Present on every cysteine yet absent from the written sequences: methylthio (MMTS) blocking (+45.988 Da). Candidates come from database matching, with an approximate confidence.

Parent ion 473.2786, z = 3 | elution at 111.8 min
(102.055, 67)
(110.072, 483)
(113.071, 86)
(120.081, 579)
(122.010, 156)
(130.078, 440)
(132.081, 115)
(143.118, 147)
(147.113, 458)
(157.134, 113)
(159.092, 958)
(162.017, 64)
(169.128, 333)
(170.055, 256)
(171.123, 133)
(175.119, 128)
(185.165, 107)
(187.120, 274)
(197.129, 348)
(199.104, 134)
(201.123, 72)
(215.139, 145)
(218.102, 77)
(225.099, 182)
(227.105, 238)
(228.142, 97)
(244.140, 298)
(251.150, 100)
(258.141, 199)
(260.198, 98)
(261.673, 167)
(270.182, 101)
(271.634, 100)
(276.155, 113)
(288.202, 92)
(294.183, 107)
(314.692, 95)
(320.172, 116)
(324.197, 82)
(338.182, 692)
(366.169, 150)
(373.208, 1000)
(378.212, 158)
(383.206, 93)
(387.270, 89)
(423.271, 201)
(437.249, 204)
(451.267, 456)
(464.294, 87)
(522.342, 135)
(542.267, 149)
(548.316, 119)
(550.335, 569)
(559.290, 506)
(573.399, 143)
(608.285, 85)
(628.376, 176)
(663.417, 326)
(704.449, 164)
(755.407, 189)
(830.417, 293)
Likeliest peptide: ISHLVLPVWPEK [0.99]
Mods: none | Formula: C69H108N16O16 | Matched intensity: 56% | Bond coverage: 9 of 11 | From protein: Torsin-1A-interacting protein 1 (TOR1AIP1, A0A8V0YFE8) | Species: Gallus gallus | Neutral mass: 1416.814 Da | Stretches of unproven order: I1-S2, P7-V8
Marked peaks: 147.113 (y1) | 276.155 (y2) | 373.208 (y3) | 559.290 (y4) | 755.407 (y6) | 378.212 (y6 2+) | 201.123 (b2) | 338.182 (b3) | 451.267 (b4) | 550.335 (b5) | 663.417 (b6) | 271.634 (y4-NH3 2+) | 320.172 (b3-H2O) | 423.271 (a4) | 522.342 (a5) | 197.129 (int(PV)) | 225.099 (int(SH)) | 227.105 (int(PE)) | 251.150 (int(HL)) | 383.206 (int(PVW)) | 437.249 (int(SHLV)) | 102.055 (imm. E) | 110.072 (imm. H) | 159.092 (imm. W)

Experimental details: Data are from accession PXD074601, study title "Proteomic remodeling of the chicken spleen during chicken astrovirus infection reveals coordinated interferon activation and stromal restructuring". Sample species: Gallus gallus. Spleen homogenized in SDS buffer, FASP digestion with trypsin/LysC after TCEP reduction and MMTS alkylation; nanoAcquity UPLC RP-18 160 min gradient, Q Exactive, data-dependent top-12 MS/MS, label-free quantification. Experimental condition: strain: specific-pathogen-free White Leghorn; material: spleen; time: 4 days post-infection. The peptides come from proteins digested with trypsin. The peptides were measured on Q Exactive.